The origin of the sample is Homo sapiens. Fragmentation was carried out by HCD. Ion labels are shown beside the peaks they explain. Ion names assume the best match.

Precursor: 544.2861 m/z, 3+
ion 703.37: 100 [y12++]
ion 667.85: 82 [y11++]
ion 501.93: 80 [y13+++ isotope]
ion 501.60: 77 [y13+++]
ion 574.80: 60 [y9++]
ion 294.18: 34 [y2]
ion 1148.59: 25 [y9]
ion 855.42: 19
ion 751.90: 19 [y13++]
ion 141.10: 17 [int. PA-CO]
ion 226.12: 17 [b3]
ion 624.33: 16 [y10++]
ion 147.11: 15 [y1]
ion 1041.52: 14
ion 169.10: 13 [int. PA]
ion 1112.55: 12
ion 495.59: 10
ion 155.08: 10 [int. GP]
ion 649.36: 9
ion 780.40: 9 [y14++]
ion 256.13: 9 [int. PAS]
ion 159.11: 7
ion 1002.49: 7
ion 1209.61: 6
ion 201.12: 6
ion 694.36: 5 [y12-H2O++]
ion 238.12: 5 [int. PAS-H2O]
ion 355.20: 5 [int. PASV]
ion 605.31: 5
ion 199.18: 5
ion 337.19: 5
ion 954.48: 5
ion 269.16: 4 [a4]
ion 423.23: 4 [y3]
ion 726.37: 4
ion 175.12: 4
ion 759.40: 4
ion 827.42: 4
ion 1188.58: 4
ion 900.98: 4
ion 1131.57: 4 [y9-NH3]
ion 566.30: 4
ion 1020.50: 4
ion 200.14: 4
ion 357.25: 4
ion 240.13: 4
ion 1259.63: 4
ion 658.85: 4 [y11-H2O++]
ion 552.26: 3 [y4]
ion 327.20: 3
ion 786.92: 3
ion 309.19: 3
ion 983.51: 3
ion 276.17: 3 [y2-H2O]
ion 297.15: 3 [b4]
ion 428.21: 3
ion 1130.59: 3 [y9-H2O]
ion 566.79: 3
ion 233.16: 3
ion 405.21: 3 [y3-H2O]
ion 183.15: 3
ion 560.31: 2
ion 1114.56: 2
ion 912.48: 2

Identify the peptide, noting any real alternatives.
AGPASVPLRTEEEFK - 99%